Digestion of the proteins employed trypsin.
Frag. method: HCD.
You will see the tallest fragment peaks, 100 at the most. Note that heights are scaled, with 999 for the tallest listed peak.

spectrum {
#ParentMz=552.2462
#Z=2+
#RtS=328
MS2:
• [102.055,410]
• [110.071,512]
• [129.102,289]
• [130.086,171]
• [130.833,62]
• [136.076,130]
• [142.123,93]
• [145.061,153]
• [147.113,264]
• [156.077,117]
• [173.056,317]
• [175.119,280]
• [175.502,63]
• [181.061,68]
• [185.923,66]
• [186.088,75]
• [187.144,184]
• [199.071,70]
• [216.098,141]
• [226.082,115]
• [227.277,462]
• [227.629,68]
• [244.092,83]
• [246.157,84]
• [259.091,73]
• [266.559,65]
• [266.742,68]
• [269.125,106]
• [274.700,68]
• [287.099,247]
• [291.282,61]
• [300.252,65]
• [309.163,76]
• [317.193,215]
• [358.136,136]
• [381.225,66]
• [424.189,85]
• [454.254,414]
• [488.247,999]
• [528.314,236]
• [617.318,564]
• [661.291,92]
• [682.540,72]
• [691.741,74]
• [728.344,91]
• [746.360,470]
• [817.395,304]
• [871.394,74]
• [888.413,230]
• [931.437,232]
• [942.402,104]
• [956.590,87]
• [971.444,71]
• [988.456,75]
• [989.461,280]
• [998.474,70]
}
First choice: [Carbamyl]-ENAEYHAAR
Est. probability: 90%
Alternatives: nothing close
Modified residues: carbamylation on the N-terminus
Elemental formula: C45H66N16O17
Calculated monoisotopic mass: 1102.4792 Da
Mass error: -1.2 ppm
Share of listed intensity explained: 47%
Bonds covered: 8 of 8
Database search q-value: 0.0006
Neutral mass: 1102.478 Da
Residues the ladder does not order: none
Fragment assignments:
immonium E	102.055
immonium H	110.071
immonium Y	136.076
a1	145.061
b1	173.056
y1	175.119
int. NA	186.088
y4++	227.629
y2	246.157
b2	287.099
y5++	309.163
y3	317.193
b3	358.136
y4	454.254
y5	617.318
y6-H2O	728.344
y6	746.360
y7	817.395
y8	931.437